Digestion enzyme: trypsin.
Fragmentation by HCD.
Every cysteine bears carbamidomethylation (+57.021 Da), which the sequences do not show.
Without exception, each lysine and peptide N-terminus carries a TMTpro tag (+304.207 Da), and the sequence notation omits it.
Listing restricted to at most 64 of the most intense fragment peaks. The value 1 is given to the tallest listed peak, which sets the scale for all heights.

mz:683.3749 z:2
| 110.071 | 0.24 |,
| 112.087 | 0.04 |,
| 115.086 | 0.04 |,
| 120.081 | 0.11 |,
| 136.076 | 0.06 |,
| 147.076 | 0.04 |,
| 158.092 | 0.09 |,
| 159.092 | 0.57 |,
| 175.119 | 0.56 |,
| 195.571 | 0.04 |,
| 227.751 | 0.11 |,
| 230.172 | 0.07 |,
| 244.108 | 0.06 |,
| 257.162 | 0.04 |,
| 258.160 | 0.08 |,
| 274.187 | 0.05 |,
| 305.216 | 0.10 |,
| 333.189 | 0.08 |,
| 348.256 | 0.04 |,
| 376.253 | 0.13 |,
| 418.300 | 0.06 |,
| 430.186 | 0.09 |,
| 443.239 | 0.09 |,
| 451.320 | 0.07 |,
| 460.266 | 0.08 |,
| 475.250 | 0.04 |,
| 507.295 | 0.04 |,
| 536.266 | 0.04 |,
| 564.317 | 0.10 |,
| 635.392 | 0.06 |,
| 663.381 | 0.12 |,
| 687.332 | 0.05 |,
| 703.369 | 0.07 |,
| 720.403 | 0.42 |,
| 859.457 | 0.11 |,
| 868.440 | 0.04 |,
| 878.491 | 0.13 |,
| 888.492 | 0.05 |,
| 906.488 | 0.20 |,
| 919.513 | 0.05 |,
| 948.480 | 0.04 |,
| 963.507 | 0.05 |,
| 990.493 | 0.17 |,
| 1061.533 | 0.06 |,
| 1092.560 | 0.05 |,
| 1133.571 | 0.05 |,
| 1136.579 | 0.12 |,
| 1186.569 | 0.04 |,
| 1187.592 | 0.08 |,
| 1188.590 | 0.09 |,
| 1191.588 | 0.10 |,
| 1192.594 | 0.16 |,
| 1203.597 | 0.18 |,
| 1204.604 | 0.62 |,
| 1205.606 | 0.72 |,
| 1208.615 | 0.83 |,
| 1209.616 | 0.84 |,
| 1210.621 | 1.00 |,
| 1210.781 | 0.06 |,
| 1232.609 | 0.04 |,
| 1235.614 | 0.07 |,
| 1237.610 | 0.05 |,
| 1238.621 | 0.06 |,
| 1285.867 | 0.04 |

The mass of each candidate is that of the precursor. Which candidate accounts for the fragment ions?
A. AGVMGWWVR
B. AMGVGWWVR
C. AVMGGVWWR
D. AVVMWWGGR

Option B, AMGVGWWVR. Counting the matched b and y ions gives 10 for A, 13 for B, 6 for C and 4 for D.

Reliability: 99%
Fragment assignments:
- 112.087: immonium R-NH3
- 158.092: y1-NH3
- 159.092: immonium W
- 175.119: y1
- 257.162: y2-NH3
- 274.187: y2
- 305.216: whole tag
- 348.256: a1
- 376.253: b1
- 430.186: int GWW
- 443.239: y3-NH3
- 460.266: y3
- 507.295: b2
- 564.317: b3
- 635.392: a4
- 663.381: b4
- 703.369: y5
- 720.403: b5
- 859.457: y7
- 878.491: a6
- 906.488: b6
- 990.493: y8
- 1092.560: b7